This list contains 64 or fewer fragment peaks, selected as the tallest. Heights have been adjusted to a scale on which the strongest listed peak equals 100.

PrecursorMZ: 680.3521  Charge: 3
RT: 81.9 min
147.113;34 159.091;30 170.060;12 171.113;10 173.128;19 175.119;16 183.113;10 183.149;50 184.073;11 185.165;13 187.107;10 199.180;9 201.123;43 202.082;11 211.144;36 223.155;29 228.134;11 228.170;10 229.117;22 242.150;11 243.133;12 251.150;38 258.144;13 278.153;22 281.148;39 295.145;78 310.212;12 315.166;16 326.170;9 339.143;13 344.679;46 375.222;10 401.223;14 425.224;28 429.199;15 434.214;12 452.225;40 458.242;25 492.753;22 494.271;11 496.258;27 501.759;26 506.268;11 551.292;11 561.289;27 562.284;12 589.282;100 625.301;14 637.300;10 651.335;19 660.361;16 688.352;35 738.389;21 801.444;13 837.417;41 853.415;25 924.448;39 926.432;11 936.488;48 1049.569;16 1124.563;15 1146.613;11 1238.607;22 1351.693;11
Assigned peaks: 589.28 = b5; 295.15 = b5^2+; 344.68 = b6^2+; 201.12 = int. LS; 452.23 = b4; 924.45 = y8; 251.15 = b2; 688.35 = b6; 147.11 = y1; 223.16 = a2; 425.22 = y3; 561.29 = a5; 496.26 = y4; 501.76 = b9^2+; 853.42 = y7; 458.24 = b8^2+; 492.75 = b9-H2O^2+; 229.12 = int. DL; 1238.61 = y11; 278.15 = y2; 738.39 = y6; 173.13 = int. LS-CO; 651.34 = b12^2+; 315.17 = int. LSN; 660.36 = a6; 1124.56 = y10; 429.20 = int. ADLE; 625.30 = y5; 401.22 = b7^2+; 339.14 = int. SNH; 801.44 = b7; 434.21 = b4-H2O; 243.13 = int. LE; 202.08 = int. SN; 184.07 = int. SN-H2O; 1351.69 = y12; 228.13 = int. IN; 183.11 = int. LS-H2O
Top candidate: HLSNHVINSLADLEAFMK (confidence 99%)
Molecular formula: C90H143N25O27S; Calculated mass: 2038.0306 Da; Explained intensity: 67%; Cleavages seen: 15 of 17; Measured neutral mass: 2038.034 Da

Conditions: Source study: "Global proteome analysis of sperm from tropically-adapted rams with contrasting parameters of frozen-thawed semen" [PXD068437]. organism=Ovis aries. Conditions of this sample: strain: hair sheep. Digestion enzyme: trypsin. Source instrument: Q Exactive Plus.